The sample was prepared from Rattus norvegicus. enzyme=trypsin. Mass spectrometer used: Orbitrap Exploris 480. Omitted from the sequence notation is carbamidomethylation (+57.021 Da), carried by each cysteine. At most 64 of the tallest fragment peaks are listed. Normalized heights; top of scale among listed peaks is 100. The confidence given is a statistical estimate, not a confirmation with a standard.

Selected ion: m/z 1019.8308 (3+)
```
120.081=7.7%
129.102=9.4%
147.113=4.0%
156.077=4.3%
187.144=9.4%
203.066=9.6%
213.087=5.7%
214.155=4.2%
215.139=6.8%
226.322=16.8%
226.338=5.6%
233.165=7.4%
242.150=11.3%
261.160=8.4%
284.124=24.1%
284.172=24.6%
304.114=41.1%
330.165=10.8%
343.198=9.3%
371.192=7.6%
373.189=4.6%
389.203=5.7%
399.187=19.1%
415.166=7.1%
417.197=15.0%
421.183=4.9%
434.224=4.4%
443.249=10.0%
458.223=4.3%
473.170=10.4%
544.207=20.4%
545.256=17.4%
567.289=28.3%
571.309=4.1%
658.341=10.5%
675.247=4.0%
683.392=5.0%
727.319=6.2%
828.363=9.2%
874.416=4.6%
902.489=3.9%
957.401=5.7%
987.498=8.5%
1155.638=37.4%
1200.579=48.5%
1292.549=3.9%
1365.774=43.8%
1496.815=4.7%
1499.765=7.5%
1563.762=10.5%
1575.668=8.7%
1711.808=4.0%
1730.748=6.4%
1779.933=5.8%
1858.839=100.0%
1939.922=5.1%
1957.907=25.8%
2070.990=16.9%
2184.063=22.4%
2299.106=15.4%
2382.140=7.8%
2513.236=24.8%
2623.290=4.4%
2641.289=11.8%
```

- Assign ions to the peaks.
  147.11 → y1 +K
284.17 → y2 +H
567.29 → y5 +PGE
727.32 → y6 +C
828.36 → y7 +T
957.40 → y8 +E
1858.84 → y16
1957.91 → y17 +V
2070.99 → y18 +L
2184.06 → y19 +L
2299.11 → y20 +D
1200.58 → y21++ +T
2513.24 → y22 +I
2641.29 → y23 +Q
203.07 → b2 +SD
304.11 → b3 +T
417.20 → b4 +L
545.26 → b5 +Q
658.34 → b6 +I
874.42 → b8 +TD
987.50 → b9 +L
129.10 → y1-H2O
2382.14 → y21-H2O
2623.29 → y23-H2O
399.19 → b4-H2O
389.20 → a4
187.14 → internal TL-CO
214.16 → internal LQ-CO
215.14 → internal TL
242.15 → internal LQ
284.12 → internal PGE
330.17 → internal DTL
343.20 → internal TLQ
421.18 → internal PGEH
443.25 → internal ITDL
458.22 → internal DTLQ
120.08 → imm F

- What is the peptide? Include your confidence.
    SDTLQITDLLVPGSREEFVETCPGEHK (confidence 99%)

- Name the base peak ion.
  It is y16 at m/z 1858.839: the last 16 residues (PGSREEFVETCPGEHK), charge 1+.

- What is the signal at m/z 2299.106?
  The annotation at m/z 2299.106 is y20, which stands for the last 20 residues (DLLVPGSREEFVETCPGEHK), charge 1+.

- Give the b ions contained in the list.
  b2, b3, b4, b5, b6, b8 and b9.